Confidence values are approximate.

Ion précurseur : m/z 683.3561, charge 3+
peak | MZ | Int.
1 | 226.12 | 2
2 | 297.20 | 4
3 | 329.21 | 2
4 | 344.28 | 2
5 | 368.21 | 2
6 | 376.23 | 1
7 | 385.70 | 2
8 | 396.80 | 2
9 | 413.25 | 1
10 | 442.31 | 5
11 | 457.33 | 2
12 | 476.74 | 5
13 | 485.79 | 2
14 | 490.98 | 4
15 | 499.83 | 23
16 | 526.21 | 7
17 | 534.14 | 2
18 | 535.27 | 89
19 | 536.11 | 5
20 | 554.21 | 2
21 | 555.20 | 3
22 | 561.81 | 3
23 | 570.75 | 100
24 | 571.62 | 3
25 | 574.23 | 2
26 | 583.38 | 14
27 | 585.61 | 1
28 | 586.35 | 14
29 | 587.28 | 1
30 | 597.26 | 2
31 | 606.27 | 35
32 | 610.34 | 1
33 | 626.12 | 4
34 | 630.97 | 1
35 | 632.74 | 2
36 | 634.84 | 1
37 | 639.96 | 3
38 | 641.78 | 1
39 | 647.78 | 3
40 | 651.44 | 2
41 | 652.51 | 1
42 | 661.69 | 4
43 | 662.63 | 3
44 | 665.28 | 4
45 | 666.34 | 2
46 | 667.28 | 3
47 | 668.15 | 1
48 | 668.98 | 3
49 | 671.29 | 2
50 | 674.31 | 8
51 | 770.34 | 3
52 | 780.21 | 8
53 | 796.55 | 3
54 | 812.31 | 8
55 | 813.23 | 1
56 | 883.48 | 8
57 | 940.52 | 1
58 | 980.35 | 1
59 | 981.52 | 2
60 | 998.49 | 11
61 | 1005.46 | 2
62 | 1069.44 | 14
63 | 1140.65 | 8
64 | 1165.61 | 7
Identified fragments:
mz,ion
981.52,y8
1165.61,y10
583.38,y10++
883.48,b6
Proposed sequence: [TMT6plex]-VIPAC[Carbamidomethyl]LPSPNYM[Oxidation]VADR
Match probability: 0.90
Alternatives: none found
Modifications: a TMT 6/10/11-plex tag on the N-terminus, carbamidomethylation on C5 and oxidation on M12
Backbone bonds with an ion: 2 of 15
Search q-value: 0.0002
Protein: Plasminogen (Plg, P20918)

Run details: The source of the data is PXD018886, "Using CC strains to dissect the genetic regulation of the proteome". Species sampled: Mus musculus. Enzymatic digestion was performed using trypsin. Note that the data were acquired on Orbitrap Fusion Lumos with CID fragmentation. Fragment tolerance: 0.5 m/z.